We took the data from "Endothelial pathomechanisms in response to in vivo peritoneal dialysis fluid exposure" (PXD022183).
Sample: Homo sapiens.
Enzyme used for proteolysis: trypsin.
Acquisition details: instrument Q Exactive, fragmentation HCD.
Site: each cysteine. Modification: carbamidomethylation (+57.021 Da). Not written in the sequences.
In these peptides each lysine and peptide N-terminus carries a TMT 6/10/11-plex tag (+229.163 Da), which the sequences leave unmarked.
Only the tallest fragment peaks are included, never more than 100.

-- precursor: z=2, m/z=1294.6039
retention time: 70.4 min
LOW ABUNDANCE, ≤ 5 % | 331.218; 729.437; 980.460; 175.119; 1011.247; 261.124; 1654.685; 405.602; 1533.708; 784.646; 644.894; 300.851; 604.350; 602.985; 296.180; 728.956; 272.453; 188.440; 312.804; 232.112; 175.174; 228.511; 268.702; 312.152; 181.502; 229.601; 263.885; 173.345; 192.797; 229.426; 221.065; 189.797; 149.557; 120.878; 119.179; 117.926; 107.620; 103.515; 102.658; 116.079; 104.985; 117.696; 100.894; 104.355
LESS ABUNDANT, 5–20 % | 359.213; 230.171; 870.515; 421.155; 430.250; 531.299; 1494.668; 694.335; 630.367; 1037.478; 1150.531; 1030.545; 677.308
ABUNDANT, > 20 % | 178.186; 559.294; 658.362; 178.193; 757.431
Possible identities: {"EAEVVLCGGTESM(+15.99)SQAPYCVR": 0.99}
Modifications: oxidation on M13; Calculated mass: 2587.1920 Da; Precursor error: +0.5 ppm; Matched intensity: 48%; Protein: 3-ketoacyl-CoA thiolase, mitochondrial (ACAA2, P42765); Observed mass: 2587.193 Da
Fragment matches: y(1)+ = 175.119; tag ion = 230.171; a(1)+ = 331.218; b(1)+ = 359.213; PYC internal = 421.155; b(2)+ = 430.250; a(3)+ = 531.299; b(3)+ = 559.294; a(4)+ = 630.367; b(4)+ = 658.362; y(5)-NH3+ = 677.308; y(5)+ = 694.335; a(5)+ = 729.437; b(5)+ = 757.431; b(6)+ = 870.515; y(8)+ = 980.460; b(7)+ = 1030.545; y(10)-CH4SO+ = 1150.531; y(14)-CH4SO+ = 1494.668